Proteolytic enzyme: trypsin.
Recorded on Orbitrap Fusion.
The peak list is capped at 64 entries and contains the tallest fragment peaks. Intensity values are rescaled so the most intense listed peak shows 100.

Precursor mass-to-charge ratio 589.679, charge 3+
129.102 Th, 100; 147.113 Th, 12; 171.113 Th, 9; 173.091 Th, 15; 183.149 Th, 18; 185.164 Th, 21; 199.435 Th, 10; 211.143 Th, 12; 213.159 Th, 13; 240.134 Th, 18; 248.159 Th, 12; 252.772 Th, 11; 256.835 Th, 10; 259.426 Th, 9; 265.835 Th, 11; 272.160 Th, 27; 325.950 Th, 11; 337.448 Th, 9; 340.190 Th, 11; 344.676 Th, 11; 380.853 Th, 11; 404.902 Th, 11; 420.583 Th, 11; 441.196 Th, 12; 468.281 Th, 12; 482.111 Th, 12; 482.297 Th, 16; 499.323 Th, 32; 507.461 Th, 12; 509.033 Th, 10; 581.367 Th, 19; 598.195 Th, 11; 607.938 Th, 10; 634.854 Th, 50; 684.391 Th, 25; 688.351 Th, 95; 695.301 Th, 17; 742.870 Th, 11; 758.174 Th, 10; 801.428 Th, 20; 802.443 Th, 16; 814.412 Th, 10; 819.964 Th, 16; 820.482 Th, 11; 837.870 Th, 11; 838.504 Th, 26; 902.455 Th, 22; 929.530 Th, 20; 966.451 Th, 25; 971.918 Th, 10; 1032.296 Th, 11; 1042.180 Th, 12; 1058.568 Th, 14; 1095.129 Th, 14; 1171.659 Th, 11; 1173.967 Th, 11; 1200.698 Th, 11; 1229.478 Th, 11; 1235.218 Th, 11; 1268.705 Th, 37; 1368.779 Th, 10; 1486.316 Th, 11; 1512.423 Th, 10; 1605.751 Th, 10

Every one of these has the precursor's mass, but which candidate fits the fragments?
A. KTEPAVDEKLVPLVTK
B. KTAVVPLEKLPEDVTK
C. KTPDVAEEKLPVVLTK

Answer: B
b and y ion matches: 3 for A, 14 for B and 3 for C.

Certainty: very high
Fragment matches:
m/z 129.10: y1-H2O
m/z 147.11: y1
m/z 248.16: y2
m/z 272.16: int. TAV
m/z 344.68: y6++
m/z 441.20: int. PEDV
m/z 468.28: int. PLEK
m/z 482.30: b5-NH3
m/z 499.32: b5
m/z 581.37: int. PLEKL
m/z 634.85: y11++
m/z 684.39: y12++
m/z 688.35: y6
m/z 801.43: y7
m/z 802.44: b15-NH3++
m/z 819.96: y15++
m/z 820.48: b8-H2O
m/z 838.50: b8
m/z 929.53: y8
m/z 1058.57: y9
m/z 1171.66: y10
m/z 1268.71: y11